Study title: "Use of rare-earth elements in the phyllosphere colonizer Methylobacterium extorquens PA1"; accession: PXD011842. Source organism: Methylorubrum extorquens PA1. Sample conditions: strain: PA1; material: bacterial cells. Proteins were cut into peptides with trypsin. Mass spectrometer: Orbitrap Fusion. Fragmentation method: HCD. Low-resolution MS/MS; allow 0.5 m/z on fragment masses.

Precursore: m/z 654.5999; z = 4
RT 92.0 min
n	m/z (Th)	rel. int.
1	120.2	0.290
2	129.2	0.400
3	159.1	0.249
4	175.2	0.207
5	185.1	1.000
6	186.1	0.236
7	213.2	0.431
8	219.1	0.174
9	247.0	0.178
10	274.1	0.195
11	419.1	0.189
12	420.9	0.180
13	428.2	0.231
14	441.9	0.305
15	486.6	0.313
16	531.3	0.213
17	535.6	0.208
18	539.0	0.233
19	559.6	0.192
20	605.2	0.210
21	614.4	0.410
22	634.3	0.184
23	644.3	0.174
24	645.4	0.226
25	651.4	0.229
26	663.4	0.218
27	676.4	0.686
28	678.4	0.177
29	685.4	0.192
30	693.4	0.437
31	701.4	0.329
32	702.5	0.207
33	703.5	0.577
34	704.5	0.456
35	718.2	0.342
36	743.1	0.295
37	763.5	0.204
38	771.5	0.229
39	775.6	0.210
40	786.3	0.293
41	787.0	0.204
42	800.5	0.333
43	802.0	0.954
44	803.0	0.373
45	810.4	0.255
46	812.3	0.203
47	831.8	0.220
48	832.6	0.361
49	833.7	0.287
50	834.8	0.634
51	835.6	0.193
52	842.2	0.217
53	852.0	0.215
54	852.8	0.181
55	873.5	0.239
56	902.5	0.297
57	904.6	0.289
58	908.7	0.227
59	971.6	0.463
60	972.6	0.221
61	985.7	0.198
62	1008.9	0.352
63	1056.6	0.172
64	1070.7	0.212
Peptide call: IVSGDKSLLMWTDVVHMPAIQFK
Match probability: 99%
Modifications: none
Chemical formula: C120H191N29O32S2
Precursor mass error: +2.0 ppm
Intensity explained: 34%
Cleavages seen: 10 of 22
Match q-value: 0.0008
Observed mass: 2614.370 Da
Residues the ladder does not order: S3-K6, S7-L8, M10-W11, T12-V14, H16-M17, P18-A19, I20-K23
Explained peaks: y4 at 535.6 | y6 at 703.5 | y8 at 971.6 | y8 2+ at 486.6 | y9 at 1070.7 | y12 2+ at 693.4 | y14 2+ at 852.0 | y15 2+ at 908.7 | y17 2+ at 1008.9 | y21 3+ at 802.0 | y22 3+ at 834.8 | b2 at 213.2 | b8 at 800.5 | y1-H2O at 129.2 | immonium F at 120.2 | immonium W at 159.1 | y8 isotope at 972.6